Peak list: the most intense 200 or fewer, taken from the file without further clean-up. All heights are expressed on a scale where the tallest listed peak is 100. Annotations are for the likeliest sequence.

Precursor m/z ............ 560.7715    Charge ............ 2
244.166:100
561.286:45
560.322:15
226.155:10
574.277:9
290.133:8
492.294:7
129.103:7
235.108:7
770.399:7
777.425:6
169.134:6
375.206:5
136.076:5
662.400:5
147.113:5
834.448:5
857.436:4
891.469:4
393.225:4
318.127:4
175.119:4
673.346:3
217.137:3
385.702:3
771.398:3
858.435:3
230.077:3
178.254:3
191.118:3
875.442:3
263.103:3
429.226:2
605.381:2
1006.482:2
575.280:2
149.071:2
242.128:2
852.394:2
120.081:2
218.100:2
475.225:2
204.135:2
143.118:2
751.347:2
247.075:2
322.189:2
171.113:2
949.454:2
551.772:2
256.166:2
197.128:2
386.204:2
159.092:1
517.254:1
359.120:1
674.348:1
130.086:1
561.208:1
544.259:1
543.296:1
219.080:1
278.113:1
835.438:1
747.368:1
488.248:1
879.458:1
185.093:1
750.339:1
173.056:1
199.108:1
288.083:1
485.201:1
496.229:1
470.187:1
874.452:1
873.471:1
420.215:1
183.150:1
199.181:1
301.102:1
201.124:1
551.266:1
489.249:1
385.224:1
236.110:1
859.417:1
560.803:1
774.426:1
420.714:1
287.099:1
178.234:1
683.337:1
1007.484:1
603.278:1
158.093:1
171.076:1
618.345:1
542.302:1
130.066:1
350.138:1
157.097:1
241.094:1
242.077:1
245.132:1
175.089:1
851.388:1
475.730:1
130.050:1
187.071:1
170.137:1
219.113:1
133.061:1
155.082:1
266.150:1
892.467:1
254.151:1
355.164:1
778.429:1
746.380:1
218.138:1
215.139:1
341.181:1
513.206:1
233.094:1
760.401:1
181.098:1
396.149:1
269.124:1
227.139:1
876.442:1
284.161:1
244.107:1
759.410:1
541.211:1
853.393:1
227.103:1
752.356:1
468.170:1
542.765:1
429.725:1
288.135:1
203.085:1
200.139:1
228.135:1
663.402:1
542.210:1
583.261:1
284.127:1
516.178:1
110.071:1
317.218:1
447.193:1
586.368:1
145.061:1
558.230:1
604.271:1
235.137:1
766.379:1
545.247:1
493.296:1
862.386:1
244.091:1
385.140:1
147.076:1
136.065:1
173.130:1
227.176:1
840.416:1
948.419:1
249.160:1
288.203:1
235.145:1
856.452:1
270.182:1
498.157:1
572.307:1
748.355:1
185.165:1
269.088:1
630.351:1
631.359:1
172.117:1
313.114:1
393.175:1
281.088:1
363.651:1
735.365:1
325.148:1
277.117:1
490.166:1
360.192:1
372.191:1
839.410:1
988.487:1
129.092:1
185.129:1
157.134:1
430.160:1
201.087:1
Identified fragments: y1 = 175.119 | y2 = 322.189 | y3 = 393.225 | y4 = 492.294 | y5 = 605.381 | y6 = 662.400 | y7 = 777.425 | y8 = 834.448 | y9 = 891.469 | b3 = 230.077 | b4 = 287.099 | y1-NH3 = 158.093 | y7-NH3 = 760.401 | y9-NH3 = 874.452 | y10-H2O = 988.487 | b4-H2O = 269.088 | b7-H2O = 498.157 | p-H2O^2 = 551.772 | F immonium = 120.081 | y4 isotope = 493.296 | y6 isotope = 663.402 | y7 isotope = 778.429 | y9 isotope = 892.467
Suggested sequence: GGDGGN(+0.98)GIVAFR (99%)
PTMs: deamidation on N6
Matched intensity: 12%
Bonds covered: 9 of 11
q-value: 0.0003
Measured neutral mass: 1119.528 Da
Order not fixed by the main ion series: G1-D3

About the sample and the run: Species: Moorella thermoacetica ATCC 39073. Experimental condition: strain: ATCC 39073. Protease used: trypsin. The instrument in this experiment was Orbitrap Fusion Lumos; ions were fragmented by HCD.